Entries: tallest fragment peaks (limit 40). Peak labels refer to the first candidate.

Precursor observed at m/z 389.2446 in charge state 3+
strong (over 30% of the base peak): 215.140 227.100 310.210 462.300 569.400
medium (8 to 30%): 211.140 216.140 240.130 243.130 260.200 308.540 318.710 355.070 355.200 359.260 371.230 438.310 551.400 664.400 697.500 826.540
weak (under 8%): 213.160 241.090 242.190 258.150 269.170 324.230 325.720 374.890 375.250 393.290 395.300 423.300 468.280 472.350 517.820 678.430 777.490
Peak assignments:
m/z 213.160: internal IV
m/z 215.140: a2
m/z 243.130: b2
m/z 260.200: y2
m/z 310.210: internal PIV
m/z 355.200: internal PEK
m/z 359.260: y3
m/z 423.300: internal PIVL
m/z 438.310: internal KPIV
m/z 462.300: y8++
m/z 468.280: internal EKPI
m/z 472.350: y4
m/z 517.820: y9-H2O++
m/z 569.400: y5
m/z 664.400: internal PEKPIV
m/z 697.500: y6
m/z 826.540: y7
Proposed peptides:
- LEPEKPIVLK, very high
Intensity explained: 66%
Cleavages seen: 7 of 9
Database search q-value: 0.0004

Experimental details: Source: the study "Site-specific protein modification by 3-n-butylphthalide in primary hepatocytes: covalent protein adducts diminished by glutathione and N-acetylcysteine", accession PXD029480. Sample source (organism): Rattus norvegicus. The protease used was trypsin. Instrument | Q Exactive HF-X.